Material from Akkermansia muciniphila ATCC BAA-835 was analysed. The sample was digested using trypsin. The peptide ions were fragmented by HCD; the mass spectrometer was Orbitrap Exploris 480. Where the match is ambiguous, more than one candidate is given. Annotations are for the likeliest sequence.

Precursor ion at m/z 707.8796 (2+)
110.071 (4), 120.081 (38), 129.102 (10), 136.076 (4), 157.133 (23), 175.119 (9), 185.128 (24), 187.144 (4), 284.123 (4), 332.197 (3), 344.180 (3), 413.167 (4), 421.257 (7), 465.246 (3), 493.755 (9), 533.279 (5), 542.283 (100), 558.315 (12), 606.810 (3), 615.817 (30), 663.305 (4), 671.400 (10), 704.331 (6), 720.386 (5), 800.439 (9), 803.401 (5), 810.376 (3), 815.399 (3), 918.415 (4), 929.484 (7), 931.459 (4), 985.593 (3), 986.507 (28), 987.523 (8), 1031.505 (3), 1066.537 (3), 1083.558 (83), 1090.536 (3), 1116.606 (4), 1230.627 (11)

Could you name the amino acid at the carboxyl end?
R, arginine.

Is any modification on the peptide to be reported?
The answer is no.

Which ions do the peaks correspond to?
y_1 +R = 175.119, y_3 +FV = 421.257, y_4 +H = 558.315, y_5 +L = 671.400, y_6 +E = 800.439, y_7 +E = 929.484, y_7++ = 465.246, y_8 +G = 986.507, y_8++ = 493.755, y_9 +P = 1083.558, y_9++ = 542.283, y_10 +F = 1230.627, y_10++ = 615.817, b_2 +AI = 185.128, b_3 +F = 332.197, y_9-NH3 = 1066.537, y_9-H2O++ = 533.279, y_10-H2O++ = 606.810, a_2 = 157.133, int PGE = 284.123, int PGEE = 413.167, imm(H) = 110.071, imm(F) = 120.081

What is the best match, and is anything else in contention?
  AIFPGEELHFVR	confident

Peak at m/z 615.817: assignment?
m/z 615.817 is assigned as y_10++, that is, the last 10 residues (FPGEELHFVR), charge 2+.

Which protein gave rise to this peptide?
Lipoate-protein ligase A-like protein (Amuc_1526, B2ULG0), residues 70 to 81.

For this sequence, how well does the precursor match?
The theoretical value, m/z 707.8775, yields a relative error of +2.9 ppm.

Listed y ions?
y1, y3, y4, y5, y6, y7, y8, y9 and y10.